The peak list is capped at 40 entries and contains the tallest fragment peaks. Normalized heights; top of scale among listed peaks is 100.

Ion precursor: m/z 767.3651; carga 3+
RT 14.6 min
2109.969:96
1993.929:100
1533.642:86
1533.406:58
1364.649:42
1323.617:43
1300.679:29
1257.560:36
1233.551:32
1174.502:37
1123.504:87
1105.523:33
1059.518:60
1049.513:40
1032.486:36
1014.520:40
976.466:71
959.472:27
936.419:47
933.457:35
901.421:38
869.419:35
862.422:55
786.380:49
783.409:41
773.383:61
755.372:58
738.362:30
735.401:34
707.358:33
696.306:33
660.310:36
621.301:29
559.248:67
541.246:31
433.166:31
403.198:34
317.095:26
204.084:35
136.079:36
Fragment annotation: 541.25: b5-H2O, 559.25: b5, 755.37: b7-H2O, 773.38: b7, 862.42: y8, 933.46: b16++, 976.47: y9, 1032.49: b9-NH3, 1049.51: b9, 1123.50: y10, 1233.55: y11-H2O, 1364.65: y12, 2109.97: b18
Possible sequences:
1. DNSKNTLYLQM[+15.9949]NSLRAEDTA: highly likely
Modified residues: oxidation on M11; Formula: C94H154N28O37S; Calculated monoisotopic mass: 2299.0750 Da; Precursor mass error: -0.7 ppm; Explained intensity: 39%; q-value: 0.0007

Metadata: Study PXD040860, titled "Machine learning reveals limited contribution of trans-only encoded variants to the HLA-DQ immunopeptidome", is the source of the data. Taxonomy: Homo sapiens. Sample conditions: run type: fraction series; strain: IHW09084; material: HLA-homozygous B lymphoblastoid cells; medium: RPMI with 15% fetal bovine serum and sodium pyruvate; extract: HLA-DQ-bound peptides (SPVL3 antibody affinity eluate); fraction: RP-HPLC fraction 21. Take into account that no protease digestion was applied to these peptides. MS instrument: TripleTOF 5600.